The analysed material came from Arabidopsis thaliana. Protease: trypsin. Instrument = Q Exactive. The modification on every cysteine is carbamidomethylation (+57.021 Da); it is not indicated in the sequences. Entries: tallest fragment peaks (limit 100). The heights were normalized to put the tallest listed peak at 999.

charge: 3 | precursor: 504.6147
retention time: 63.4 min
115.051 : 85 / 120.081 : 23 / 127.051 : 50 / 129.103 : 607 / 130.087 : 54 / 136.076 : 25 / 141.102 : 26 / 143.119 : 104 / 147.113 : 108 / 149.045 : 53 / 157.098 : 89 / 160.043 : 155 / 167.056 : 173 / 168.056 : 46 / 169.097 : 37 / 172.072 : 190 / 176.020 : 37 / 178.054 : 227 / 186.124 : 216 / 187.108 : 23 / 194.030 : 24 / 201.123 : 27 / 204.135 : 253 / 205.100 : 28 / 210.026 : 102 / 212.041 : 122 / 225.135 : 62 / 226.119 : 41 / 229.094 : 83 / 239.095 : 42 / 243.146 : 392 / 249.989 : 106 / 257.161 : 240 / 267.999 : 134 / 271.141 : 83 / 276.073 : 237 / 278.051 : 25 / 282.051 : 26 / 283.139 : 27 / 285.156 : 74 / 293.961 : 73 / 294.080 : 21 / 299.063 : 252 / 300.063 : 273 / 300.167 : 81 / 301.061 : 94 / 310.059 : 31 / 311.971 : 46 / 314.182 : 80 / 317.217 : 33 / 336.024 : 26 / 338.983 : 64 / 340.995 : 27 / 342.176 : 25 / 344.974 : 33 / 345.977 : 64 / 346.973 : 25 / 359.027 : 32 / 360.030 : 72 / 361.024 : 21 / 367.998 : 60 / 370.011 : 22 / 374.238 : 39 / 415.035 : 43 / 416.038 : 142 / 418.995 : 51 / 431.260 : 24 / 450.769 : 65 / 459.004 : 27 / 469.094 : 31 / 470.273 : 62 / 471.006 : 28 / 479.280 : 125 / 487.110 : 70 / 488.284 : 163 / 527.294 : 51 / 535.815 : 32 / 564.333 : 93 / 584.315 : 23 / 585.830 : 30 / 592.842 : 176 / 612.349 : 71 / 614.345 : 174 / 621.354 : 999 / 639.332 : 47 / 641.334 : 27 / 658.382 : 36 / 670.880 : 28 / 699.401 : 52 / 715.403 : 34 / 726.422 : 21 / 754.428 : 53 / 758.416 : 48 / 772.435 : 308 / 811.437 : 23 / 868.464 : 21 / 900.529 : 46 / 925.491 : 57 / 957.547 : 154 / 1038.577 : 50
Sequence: GGGVGGGIGKGGGIGGGIGK
P(correct): 0.99
PTMs: none | Molecular formula: C63H110N22O21 | Explained intensity: 48% | Cleavages seen: 17 of 19 | From protein: Transmembrane protein (KRATOS, Q9LW52) | Observed mass: 1510.822 Da | Order taken from the database: G13-I14
Assigned peaks:
- y16++, 621.354
- y1-H2O, 129.103
- a4, 243.146
- y10, 772.435
- y2, 204.135
- y2-H2O, 186.124
- b3, 172.072
- y15++, 592.842
- y6, 488.284
- y12, 957.547
- y12++, 479.280
- y1, 147.113
- y14++, 564.333
- b2, 115.051
- b4, 271.141
- GKGG internal, 300.167
- GGGI internal, 285.156
- y11++, 450.769
- y1-NH3, 130.087
- y18++, 699.401
- y11, 900.529
- y4, 374.238
- y8, 658.382
- y9, 715.403
- y3, 317.217
- y13++, 535.815
- y17++, 670.880
- y5, 431.260
- y2-NH3, 187.108